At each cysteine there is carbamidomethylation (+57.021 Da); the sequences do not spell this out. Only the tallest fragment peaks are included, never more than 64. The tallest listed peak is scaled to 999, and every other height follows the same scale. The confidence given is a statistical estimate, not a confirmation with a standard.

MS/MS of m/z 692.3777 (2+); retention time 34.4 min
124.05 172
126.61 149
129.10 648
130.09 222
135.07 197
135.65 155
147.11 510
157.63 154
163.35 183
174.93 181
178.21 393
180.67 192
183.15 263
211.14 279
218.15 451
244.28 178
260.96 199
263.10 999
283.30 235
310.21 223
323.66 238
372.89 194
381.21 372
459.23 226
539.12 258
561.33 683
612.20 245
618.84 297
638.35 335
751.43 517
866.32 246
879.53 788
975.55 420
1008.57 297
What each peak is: 147.11 is y1+; 218.15 is y2+; 381.21 is y3+; 638.35 is y5+; 751.43 is y6+; 879.53 is y7+; 1008.57 is y8+; 561.33 is y9++; 618.84 is y10++; 263.10 is b2+; 129.10 is y1-H2O+; 130.09 is y1-NH3+
Peptide call: FDLEKLKEYAK
Probability: 0.99
Also possible: none close
Mods: none
Molecular formula: C65H102N14O19
Theoretical neutral mass: 1382.7446 Da
Species: Flavobacterium johnsoniae
Order not shown by the fragments: K7-E8

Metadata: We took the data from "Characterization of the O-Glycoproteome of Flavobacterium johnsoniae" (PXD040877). The sample comes from Flavobacterium johnsoniae UW101. Sample conditions: strain: UW101; extract: SDS-PAGE gel bands, trypsin digest. Digestion was done with trypsin. Source instrument: Orbitrap Fusion Lumos.